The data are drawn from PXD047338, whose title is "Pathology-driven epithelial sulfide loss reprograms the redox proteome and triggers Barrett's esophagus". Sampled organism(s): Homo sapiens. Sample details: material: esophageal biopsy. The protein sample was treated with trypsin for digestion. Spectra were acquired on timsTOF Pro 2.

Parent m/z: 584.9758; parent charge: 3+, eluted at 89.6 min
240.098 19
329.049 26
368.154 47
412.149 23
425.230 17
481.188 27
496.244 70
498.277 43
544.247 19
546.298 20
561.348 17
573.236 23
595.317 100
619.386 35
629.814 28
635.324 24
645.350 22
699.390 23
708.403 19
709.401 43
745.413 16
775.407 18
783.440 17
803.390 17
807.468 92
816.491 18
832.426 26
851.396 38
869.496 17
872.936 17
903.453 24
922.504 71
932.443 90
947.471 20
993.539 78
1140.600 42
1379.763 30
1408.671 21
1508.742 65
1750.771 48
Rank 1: LLEQEFADVIVKPHD, probability 99%
Elemental formula: C80H125N19O25
Precursor mass error: -2.2 ppm
Explained intensity: 43%
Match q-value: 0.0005
From protein: Cornulin (CRNN, Q9UBG3)
Species: Homo sapiens
Peptide ends: one end was not made by the enzyme
Peak labels: 368.154 -> y3, 496.244 -> y4, 595.317 -> y5, 708.403 -> y6, 807.468 -> y7, 922.504 -> y8, 993.539 -> y9, 1140.600 -> y10, 635.324 -> y11²⁺, 1508.742 -> y13-H2O